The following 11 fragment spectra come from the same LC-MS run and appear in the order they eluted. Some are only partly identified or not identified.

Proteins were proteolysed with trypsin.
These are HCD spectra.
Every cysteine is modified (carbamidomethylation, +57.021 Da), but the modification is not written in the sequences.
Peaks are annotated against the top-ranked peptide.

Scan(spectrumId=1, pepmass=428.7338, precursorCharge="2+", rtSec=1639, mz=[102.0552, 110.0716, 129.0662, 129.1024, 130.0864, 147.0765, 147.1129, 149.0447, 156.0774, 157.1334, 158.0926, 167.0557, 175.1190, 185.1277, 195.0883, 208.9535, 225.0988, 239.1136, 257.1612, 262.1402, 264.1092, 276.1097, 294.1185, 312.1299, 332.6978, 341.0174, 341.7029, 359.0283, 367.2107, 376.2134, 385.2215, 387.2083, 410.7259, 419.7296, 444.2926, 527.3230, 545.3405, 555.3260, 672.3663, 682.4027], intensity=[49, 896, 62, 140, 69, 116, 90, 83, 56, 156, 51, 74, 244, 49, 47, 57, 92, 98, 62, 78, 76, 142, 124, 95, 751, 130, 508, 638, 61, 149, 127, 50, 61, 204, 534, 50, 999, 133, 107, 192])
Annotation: imm H 110.0716 | a2+ 147.0765 | y1-NH3+ 158.0926 | y1+ 175.1190 | int. SH 225.0988 | int. HT 239.1136 | y2-NH3+ 257.1612 | b3-H2O+ 294.1185 | b3+ 312.1299 | y6-H2O++ 332.6978 | y6++ 341.7029 | y7-H2O++ 376.2134 | y7++ 385.2215 | parent-H2O++ 419.7296 | y4+ 444.2926 | y5+ 545.3405 | y6+ 682.4027
Peptide: SSHTGLVR [99%]
Modified residues: none; Molecular formula: C35H61N13O12; Explained intensity: 68%; Cleavages seen: 5 of 7; Residues the ladder does not order: G5-V7

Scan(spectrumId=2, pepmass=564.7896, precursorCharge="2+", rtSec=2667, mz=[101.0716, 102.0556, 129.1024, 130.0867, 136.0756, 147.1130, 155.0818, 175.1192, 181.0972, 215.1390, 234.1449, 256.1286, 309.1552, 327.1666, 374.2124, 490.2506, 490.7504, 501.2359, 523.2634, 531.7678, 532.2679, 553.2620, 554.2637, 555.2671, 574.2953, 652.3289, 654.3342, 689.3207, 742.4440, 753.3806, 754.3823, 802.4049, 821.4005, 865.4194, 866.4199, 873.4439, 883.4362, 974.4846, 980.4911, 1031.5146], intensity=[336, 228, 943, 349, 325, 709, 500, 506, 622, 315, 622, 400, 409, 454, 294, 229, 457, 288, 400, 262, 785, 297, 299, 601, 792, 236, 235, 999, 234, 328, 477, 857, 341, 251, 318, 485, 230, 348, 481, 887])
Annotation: imm E 102.0556 | b2+ 155.0818 | y1+ 175.1192 | b3+ 256.1286 | b4-H2O+ 309.1552 | b4+ 327.1666 | y4+ 374.2124 | y6+ 574.2953 | y7+ 689.3207 | y8+ 802.4049 | y9+ 873.4439 | y10+ 974.4846 | y11+ 1031.5146
Peptide: PGTALDAEGAAR [99%]
Modified residues: none; Molecular formula: C46H77N15O18; Explained intensity: 39%; Cleavages seen: 8 of 11; Residues the ladder does not order: A7-E8, G9-A11

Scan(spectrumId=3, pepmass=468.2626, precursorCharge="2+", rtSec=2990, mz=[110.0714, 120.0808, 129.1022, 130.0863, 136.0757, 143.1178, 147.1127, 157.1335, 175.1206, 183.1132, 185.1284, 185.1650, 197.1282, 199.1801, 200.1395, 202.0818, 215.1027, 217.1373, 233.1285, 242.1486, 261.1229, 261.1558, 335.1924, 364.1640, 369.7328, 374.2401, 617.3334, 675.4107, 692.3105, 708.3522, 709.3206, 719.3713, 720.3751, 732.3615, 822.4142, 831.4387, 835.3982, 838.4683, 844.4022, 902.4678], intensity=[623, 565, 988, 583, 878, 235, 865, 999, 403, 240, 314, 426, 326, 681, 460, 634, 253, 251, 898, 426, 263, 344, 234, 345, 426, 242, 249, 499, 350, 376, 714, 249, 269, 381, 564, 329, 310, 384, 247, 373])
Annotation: y1-H2O+ 129.1022 | y1-NH3+ 130.0863 | imm Y 136.0757 | y1+ 147.1127 | a2+ 233.1285 | b2+ 261.1229 | y2+ 261.1558 | y3+ 374.2401 | y6+ 675.4107 | y7+ 838.4683
Peptide: PYTTVLNK [99%]
Modified residues: none; Molecular formula: C43H70N10O13; Explained intensity: 33%; Cleavages seen: 5 of 7; Residues the ladder does not order: T3-V5

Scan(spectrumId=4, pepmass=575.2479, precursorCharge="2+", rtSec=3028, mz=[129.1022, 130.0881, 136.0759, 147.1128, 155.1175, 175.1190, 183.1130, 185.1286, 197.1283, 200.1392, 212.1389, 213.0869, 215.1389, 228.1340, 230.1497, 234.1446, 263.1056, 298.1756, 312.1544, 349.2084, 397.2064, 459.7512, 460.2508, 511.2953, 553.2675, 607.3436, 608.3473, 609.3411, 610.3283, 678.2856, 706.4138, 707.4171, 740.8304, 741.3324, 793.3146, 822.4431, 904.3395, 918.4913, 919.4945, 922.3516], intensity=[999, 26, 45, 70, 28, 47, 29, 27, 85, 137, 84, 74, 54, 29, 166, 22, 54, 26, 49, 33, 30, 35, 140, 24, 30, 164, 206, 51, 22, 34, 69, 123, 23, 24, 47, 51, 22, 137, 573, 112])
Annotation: y1+ 175.1190 | a2+ 200.1392 | b2+ 228.1340 | y5+ 678.2856 | y6+ 793.3146 | y7-H2O+ 904.3395 | y7+ 922.3516
Peptide: NIEDCDLDR [75%] or none of these [25%]

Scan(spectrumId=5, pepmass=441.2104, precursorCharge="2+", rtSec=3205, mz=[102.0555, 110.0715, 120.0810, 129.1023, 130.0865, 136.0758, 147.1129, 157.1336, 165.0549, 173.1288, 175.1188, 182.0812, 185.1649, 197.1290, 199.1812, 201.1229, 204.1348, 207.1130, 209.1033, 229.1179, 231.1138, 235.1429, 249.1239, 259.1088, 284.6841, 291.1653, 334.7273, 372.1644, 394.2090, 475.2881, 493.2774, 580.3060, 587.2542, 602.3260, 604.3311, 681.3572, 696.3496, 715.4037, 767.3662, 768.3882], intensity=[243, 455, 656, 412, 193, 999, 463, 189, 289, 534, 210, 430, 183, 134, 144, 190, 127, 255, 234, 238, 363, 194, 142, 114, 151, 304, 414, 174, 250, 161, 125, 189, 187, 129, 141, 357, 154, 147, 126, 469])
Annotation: imm H 110.0715 | imm Y 136.0758 | y1+ 182.0812 | b2+ 209.1033 | b3+ 372.1644 | b5+ 587.2542
Peptide: AHYTNLY [55%] or none of these [45%]

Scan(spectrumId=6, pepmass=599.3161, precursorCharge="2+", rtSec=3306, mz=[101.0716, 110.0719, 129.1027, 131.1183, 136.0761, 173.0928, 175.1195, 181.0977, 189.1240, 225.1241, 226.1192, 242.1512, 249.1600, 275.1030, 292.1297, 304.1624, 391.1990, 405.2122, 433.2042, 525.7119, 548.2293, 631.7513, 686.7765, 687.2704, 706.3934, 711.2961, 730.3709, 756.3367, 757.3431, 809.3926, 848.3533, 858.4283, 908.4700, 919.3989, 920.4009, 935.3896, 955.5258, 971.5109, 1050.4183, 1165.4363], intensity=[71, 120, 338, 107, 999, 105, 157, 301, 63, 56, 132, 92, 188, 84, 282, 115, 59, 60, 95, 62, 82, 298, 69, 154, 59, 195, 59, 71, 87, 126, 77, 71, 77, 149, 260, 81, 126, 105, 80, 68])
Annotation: a2+ 101.0716 | imm H 110.0719 | y2+ 189.1240 | b9+ 809.3926 | b10+ 908.4700
Peptide: GATGHSQGLVTAV [75%] or none of these [25%]

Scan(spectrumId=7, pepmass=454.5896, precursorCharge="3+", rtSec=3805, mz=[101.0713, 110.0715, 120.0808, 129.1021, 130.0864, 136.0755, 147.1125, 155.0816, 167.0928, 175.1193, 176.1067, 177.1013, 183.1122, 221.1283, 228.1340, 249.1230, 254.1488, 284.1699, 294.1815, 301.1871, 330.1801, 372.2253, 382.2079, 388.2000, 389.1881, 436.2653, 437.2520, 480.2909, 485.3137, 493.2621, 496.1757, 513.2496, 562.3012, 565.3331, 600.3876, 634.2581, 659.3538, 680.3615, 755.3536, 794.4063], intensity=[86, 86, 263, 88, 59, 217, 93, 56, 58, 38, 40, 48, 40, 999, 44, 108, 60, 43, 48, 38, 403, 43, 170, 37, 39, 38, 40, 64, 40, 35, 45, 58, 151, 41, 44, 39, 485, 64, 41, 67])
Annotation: a1+ 101.0713 | imm H 110.0715 | y1-H2O+ 129.1021 | y1-NH3+ 130.0864 | y1+ 147.1125 | y3+ 301.1871 | y4+ 372.2253 | y5+ 485.3137 | b6-NH3+ 634.2581
Peptide: QNDHVGIILAGPK [70%] or none of these [30%]

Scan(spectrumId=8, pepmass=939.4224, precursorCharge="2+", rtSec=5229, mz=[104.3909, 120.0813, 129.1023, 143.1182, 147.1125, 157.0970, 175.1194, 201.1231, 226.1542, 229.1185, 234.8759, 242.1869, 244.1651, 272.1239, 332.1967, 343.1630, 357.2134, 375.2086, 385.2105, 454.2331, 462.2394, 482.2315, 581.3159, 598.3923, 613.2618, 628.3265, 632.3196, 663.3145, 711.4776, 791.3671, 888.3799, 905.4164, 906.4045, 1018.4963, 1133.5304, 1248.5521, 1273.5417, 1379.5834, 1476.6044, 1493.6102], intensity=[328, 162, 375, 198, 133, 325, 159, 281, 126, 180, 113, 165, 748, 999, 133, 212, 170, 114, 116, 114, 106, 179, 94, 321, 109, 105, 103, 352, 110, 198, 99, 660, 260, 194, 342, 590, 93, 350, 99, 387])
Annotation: a2+ 129.1023 | y1+ 147.1125 | b2+ 157.0970 | int. DL-CO 201.1231 | y2-H2O+ 226.1542 | int. DL 229.1185 | y2+ 244.1651 | b3+ 272.1239 | int. DLN 343.1630 | a4+ 357.2134 | y3+ 375.2086 | b4+ 385.2105 | y4+ 462.2394 | b5-NH3+ 482.2315 | b6-NH3+ 613.2618 | y6+ 663.3145 | y7+ 791.3671 | y8-NH3+ 888.3799 | y8+ 905.4164 | y9+ 1018.4963 | y10+ 1133.5304 | y11+ 1248.5521 | y12+ 1379.5834 | y13-NH3+ 1476.6044 | y13+ 1493.6102
Peptide: GVDLNMDDINQSNSMPK [99%]
Modified residues: none; Molecular formula: C75H124N22O30S2; Explained intensity: 75%; Cleavages seen: 14 of 16; Residues the ladder does not order: G1-V2, S12-N13

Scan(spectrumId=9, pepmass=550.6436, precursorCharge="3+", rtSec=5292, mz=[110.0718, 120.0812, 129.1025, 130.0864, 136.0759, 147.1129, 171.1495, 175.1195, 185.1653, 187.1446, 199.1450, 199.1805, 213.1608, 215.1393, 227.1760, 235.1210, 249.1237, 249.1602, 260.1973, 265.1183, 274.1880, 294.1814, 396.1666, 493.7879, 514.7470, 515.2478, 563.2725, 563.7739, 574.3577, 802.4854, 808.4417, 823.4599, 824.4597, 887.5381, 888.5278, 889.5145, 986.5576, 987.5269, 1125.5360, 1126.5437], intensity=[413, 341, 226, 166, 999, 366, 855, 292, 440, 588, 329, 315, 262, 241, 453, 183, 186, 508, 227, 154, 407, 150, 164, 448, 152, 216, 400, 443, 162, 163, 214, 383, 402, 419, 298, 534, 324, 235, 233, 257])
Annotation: imm H 110.0718 | y1-H2O+ 129.1025 | y1-NH3+ 130.0864 | y1+ 147.1129 | a2+ 171.1495 | y3++ 187.1446 | b2+ 199.1450 | y2+ 260.1973 | y9++ 514.7470 | y9++ isotope 515.2478 | y10++ 563.2725 | y10++ isotope 563.7739 | y10+ 1125.5360 | y10+ isotope 1126.5437
Peptide: VVLLVPHCEGDGILK via the M+1 peak [90%]
Modified residues: only the fixed ones; Molecular formula: C74H125N19O21S; Explained intensity: 36%; Cleavages seen: 6 of 14; Residues the ladder does not order: L3-V5, H7-G12

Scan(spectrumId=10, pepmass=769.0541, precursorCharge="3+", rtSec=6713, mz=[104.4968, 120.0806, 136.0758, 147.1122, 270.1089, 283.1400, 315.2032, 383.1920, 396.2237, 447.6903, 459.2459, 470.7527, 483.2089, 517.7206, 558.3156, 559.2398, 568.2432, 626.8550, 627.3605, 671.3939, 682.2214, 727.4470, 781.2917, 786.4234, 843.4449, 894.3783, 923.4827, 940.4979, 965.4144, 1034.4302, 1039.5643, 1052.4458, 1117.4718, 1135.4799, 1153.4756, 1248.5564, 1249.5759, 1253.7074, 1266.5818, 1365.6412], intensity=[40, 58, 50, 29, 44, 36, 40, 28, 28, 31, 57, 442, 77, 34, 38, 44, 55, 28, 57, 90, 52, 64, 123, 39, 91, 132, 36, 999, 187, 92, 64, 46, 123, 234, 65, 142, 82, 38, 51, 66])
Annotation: imm F 120.0806 | int. PGD 270.1089 | int. PGDL 383.1920 | b8++ 447.6903 | y3+ 459.2459 | y8++ 470.7527 | b9++ 483.2089 | b10-H2O++ 517.7206 | y4+ 558.3156 | b11-H2O++ 568.2432 | y11++ 627.3605 | y5+ 671.3939 | b6+ 682.2214 | b7+ 781.2917 | y6+ 786.4234 | y7+ 843.4449 | b8+ 894.3783 | y8-NH3+ 923.4827 | y8+ 940.4979 | b9+ 965.4144 | b10-H2O+ 1034.4302 | y9+ 1039.5643 | b10+ 1052.4458 | b11-H2O+ 1135.4799 | b12-H2O+ 1248.5564 | y11+ 1253.7074 | b12+ 1266.5818 | b13+ 1365.6412
Peptide: CGQ(-nh3)ESHVLASTLVPGDLVHFR [70%] or none of these [30%]

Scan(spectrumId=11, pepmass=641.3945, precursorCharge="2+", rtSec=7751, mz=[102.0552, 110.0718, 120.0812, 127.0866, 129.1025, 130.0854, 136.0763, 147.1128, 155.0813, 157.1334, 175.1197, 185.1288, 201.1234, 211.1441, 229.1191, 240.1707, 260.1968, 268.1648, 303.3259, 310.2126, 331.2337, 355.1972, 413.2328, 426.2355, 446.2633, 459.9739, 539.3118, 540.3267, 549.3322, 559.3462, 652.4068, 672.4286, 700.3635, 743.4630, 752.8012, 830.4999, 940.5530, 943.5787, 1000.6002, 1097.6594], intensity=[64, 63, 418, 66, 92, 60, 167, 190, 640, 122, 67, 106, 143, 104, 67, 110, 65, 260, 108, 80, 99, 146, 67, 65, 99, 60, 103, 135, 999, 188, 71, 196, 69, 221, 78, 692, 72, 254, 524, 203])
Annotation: int. PG-CO 127.0866 | y1-H2O+ 129.1025 | y1-NH3+ 130.0854 | y1+ 147.1128 | int. PG 155.0813 | a2+ 157.1334 | b2+ 185.1288 | int. LS 201.1234 | int. ID 229.1191 | y2+ 260.1968 | int. PGL 268.1648 | y3+ 331.2337 | int. PGLS 355.1972 | int. PGLSA 426.2355 | y4+ 446.2633 | b6+ 539.3118 | y11-H2O++ 540.3267 | y11++ 549.3322 | y5+ 559.3462 | y6+ 672.4286 | y7+ 743.4630 | y8+ 830.4999 | y9+ 943.5787 | y10+ 1000.6002 | y11+ 1097.6594
Peptide: LAPGLSAIIDALK [99%]
Modified residues: none; Molecular formula: C59H104N14O17; Explained intensity: 78%; Cleavages seen: 11 of 12; Residues the ladder does not order: L1-A2